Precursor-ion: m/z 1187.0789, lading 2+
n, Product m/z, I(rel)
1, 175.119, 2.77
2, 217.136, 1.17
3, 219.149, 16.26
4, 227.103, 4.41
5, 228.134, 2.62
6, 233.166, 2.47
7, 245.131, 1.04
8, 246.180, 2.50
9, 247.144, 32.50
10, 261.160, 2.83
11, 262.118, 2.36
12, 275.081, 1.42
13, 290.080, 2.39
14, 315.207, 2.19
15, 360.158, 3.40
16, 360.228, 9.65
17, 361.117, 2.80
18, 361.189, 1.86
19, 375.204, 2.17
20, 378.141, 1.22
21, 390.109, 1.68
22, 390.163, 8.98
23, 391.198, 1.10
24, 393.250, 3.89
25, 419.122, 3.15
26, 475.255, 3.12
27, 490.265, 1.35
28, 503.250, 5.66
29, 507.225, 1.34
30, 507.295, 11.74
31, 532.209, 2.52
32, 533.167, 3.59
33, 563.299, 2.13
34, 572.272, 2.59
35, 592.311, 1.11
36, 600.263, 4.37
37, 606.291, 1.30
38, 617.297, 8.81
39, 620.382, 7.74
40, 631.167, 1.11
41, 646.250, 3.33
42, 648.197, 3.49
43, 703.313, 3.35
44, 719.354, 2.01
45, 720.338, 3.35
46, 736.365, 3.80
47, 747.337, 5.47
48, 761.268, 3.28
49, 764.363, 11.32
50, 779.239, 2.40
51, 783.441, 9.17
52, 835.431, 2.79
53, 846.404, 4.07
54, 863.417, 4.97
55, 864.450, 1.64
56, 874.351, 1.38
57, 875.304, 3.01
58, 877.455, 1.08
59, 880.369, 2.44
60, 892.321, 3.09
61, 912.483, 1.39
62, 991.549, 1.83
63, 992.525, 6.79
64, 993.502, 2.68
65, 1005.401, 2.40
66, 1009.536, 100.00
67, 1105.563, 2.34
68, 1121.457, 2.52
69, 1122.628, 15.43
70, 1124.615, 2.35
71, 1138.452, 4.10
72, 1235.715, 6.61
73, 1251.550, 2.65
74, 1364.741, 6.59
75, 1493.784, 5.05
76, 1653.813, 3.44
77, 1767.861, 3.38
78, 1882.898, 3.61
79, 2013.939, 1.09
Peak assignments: 246.180: y2 | 393.250: y3 | 507.295: y4 | 620.382: y5 | 783.441: y6 | 912.483: y7 | 1009.536: y8 | 1122.628: y9 | 1235.715: y10 | 1364.741: y11 | 1493.784: y12 | 1653.813: y13 | 1767.861: y14 | 1882.898: y15 | 2013.939: y16 | 247.144: b2 | 360.228: b3 | 606.291: b5 | 720.338: b6 | 880.369: b7 | 1138.452: b9 | 1251.550: b10 | 490.265: y4-17 | 992.525: y8-17 | 703.313: b6-17 | 219.149: a2 | 217.136: int IM-28 | 227.103: int PE | 228.134: int LN | 233.166: int FI-28 | 245.131: int IM | 261.160: int FI | 262.118: int NF | 275.081: int NC[+57.0215] | 290.080: int C[+57.0215]E | 360.158: int IMD | 361.117: int MDN | 361.189: int NFV | 375.204: int LNF | 390.109: int DNC[+57.0215] | 391.198: int YLN | 419.122: int C[+57.0215]EE | 503.250: int IPEY | 507.225: int FIMD | 532.209: int C[+57.0215]EEL | 533.167: int NC[+57.0215]EE | 617.297: int PEYLN | 764.363: int PEYLNF
Proposed sequence: VFIMDNC[+57.0215]EELIPEYLNFVK, 0.99
PTMs: carbamidomethylation on C7
Formula: C109H165N23O32S2
Theoretical neutral mass: 2372.1432 Da
Matched intensity: 79%
Bond coverage: 16 of 18
Protein: Histidine kinase/HSP90-like ATPase domain-containing protein (DPMN_094843, A0A9D4L5F0)
Position in protein: 358-376
Precursor neutral mass: 2372.143 Da

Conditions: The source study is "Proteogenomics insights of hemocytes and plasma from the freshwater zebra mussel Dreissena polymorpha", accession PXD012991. The sample derives from Dreissena polymorpha. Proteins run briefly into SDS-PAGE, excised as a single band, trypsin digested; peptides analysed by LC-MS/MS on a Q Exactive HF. Digestion was done with trypsin.